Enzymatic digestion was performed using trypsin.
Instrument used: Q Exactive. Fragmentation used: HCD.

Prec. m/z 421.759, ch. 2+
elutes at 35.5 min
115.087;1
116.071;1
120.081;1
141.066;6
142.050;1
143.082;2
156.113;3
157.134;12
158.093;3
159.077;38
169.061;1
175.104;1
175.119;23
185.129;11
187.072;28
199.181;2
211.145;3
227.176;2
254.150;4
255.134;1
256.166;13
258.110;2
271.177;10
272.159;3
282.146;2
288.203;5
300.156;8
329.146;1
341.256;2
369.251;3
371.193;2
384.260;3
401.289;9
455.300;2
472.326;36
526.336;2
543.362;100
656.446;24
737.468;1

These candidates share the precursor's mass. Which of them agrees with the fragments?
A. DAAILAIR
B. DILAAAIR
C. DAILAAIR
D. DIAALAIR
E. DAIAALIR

Answer: E, DAIAALIR. Ion matches (b and y): 7 for A, 2 for B, 6 for C, 6 for D and 9 for E.

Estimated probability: 0.99
Labelled peaks:
175.119	y1
288.203	y2
401.289	y3
472.326	y4
543.362	y5
656.446	y6
187.072	b2
300.156	b3
371.193	b4
158.093	y1-NH3
271.177	y2-NH3
384.260	y3-NH3
455.300	y4-NH3
526.336	y5-NH3
169.061	b2-H2O
282.146	b3-H2O
159.077	a2
272.159	a3
115.087	internal-AA-CO
143.082	internal-AA
157.134	internal-AI-CO
185.129	internal-AI
199.181	internal-LI-CO
227.176	internal-LI
256.166	internal-AIA
369.251	internal-IAAL